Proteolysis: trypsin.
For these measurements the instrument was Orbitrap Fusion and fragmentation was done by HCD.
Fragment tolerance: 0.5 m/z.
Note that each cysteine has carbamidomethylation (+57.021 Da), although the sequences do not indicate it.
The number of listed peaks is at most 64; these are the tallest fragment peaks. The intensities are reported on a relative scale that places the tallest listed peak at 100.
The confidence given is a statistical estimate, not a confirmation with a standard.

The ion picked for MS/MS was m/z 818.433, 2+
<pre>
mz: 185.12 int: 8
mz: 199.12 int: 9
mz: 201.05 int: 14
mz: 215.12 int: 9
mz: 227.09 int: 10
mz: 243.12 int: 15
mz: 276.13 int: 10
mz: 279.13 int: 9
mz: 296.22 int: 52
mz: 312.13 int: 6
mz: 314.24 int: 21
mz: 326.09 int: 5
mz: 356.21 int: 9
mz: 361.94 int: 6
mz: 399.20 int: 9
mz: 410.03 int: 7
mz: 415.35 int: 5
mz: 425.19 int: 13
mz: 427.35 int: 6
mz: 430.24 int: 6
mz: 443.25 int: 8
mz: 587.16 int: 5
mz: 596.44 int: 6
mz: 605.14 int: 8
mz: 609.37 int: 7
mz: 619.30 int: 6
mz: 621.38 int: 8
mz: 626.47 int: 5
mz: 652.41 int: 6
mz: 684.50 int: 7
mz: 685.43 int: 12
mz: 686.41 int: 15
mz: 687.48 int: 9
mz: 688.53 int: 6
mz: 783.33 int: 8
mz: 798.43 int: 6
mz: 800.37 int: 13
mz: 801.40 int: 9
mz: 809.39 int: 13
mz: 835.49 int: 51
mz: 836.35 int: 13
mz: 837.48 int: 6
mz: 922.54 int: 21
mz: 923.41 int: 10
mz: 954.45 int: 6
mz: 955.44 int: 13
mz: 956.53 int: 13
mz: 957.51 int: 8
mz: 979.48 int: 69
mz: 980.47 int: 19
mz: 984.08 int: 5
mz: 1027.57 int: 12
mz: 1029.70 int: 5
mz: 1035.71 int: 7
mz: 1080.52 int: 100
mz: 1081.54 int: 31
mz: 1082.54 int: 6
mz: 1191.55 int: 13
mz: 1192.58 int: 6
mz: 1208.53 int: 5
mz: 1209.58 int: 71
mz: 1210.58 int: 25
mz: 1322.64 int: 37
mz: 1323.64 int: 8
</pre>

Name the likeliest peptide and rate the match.
LSILETGSPEYAVTR (prob. 99%)

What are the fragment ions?
201.05	b(2)
276.13	y(2)
296.22	b(3)-H2O
314.24	b(3)
399.20	a(4)
427.35	b(4)
609.37	y(5)
686.41	a(7)
809.39	precursor-H2O++
835.49	y(7)
836.35	y(7) isotope
922.54	y(8)
923.41	y(8) isotope
979.48	y(9)
980.47	y(9) isotope
1027.57	b(10)
1080.52	y(10)
1081.54	y(10) isotope
1191.55	y(11)-H2O
1209.58	y(11)
1210.58	y(11) isotope
1322.64	y(12)
1323.64	y(12) isotope

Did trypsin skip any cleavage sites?
Count: 0.

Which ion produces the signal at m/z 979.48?
m/z 979.48 is assigned as y(9), that is, the last 9 residues (GSPEYAVTR), charge 1+.